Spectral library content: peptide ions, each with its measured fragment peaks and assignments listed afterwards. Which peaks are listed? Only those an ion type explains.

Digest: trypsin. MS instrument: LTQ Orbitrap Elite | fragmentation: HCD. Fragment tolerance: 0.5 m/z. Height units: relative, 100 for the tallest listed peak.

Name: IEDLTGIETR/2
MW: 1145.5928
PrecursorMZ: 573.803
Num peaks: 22
215.13 79 a2
243.16 49 b2
276.19 17 y2
358.13 43 b3
359.14 12 b3 isotope
405.16 11 y3
443.30 11 a4
452.87 6 y8²⁺
518.28 11 y4
565.02 14 precursor-H2O²⁺
659.37 7 y6-NH3
676.40 68 y6
677.39 25 y6 isotope
714.46 12 a7
789.45 30 y7
790.44 9 y7 isotope
886.54 7 y8-H2O
904.54 100 y8
905.53 47 y8 isotope
1015.53 8 y9-H2O
1033.56 37 y9
1034.53 13 y9 isotope
Match probability: 0.99

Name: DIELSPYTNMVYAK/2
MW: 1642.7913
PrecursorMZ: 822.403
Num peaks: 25
147.07 10 y1
201.10 100 a2
218.17 11 y2
229.16 62 b2
330.18 14 a3
358.19 70 b3
359.19 12 b3 isotope
381.24 14 y3
471.28 19 b4
480.24 10 y4
495.34 6 y8²⁺
530.19 6 a5
543.94 18 y9²⁺
558.31 7 b5
587.47 7 y10²⁺
725.33 8 y6
826.46 11 y7
827.48 7 y7 isotope
989.54 8 y8
1086.62 76 y9
1087.62 35 y9 isotope
1173.66 38 y10
1174.66 34 y10 isotope
1286.79 12 y11
1287.73 8 y11 isotope
Match probability: 0.99

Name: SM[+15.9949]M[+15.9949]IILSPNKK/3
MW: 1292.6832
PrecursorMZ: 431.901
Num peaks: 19
129.05 43 y1-H2O
147.15 25 y1
235.13 100 b2
275.20 18 y2
287.30 20 y5²⁺
361.07 63 b6²⁺
382.13 49 b3
383.11 16 b3 isotope
389.23 20 y3
467.21 25 a4
469.30 15 y4-NH3
486.30 98 y4
487.31 27 y4 isotope
495.20 75 b4
496.18 16 b4 isotope
573.39 74 y5
608.29 37 b5
686.49 44 y6
687.44 20 y6 isotope
Match probability: 0.99

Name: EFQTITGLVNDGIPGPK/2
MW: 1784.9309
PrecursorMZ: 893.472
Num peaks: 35
244.18 11 y2
249.15 11 a2
259.10 7 b2-H2O
277.12 6 b2
283.17 6 y3-H2O
301.17 11 y3
387.20 18 b3-H2O
398.23 100 y4
399.16 11 y4 isotope
405.23 9 b3
488.22 35 b4-H2O
489.07 5 b4-H2O isotope
506.23 14 b4
511.25 5 y5
568.36 28 y6
569.36 6 y6 isotope
601.32 12 b5-H2O
683.42 16 y7
684.35 7 y7 isotope
702.49 6 b6-H2O
720.24 6 b6
797.44 26 y8
798.42 10 y8 isotope
872.51 5 b8-H2O
896.55 21 y9
897.53 8 y9 isotope
1009.59 9 y10
1066.63 28 y11
1067.64 14 y11 isotope
1150.72 6 y12-NH3
1167.70 62 y12
1168.68 24 y12 isotope
1280.83 12 y13
1381.81 12 y14
1382.85 6 y14 isotope
Match probability: 0.99

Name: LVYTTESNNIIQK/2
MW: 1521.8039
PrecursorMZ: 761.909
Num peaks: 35
130.11 7 y1-NH3
136.12 56 Y immonium
147.06 12 y1
185.18 100 a2
213.17 68 b2
257.14 10 y2-H2O
258.17 16 y2-NH3
275.18 17 y2
348.13 9 a3
376.22 14 b3
388.30 28 y3
477.29 9 b4
501.42 8 y4
514.80 14 y9-H2O²⁺
560.31 5 b5-H2O
615.46 8 y5
647.01 16 y11-H2O²⁺
696.37 5 y12-H2O²⁺
729.48 11 y6
730.64 5 y6 isotope
753.06 5 precursor-H2O²⁺
816.56 44 y7
817.45 13 y7 isotope
945.52 35 y8
946.50 11 y8 isotope
1029.63 5 y9-NH3
1046.59 62 y9
1047.59 22 y9 isotope
1147.68 60 y10
1148.66 21 y10 isotope
1292.77 5 y11-H2O
1293.74 7 y11-NH3
1294.81 6 y11-NH3 isotope
1310.77 51 y11
1311.80 29 y11 isotope
Match probability: 0.99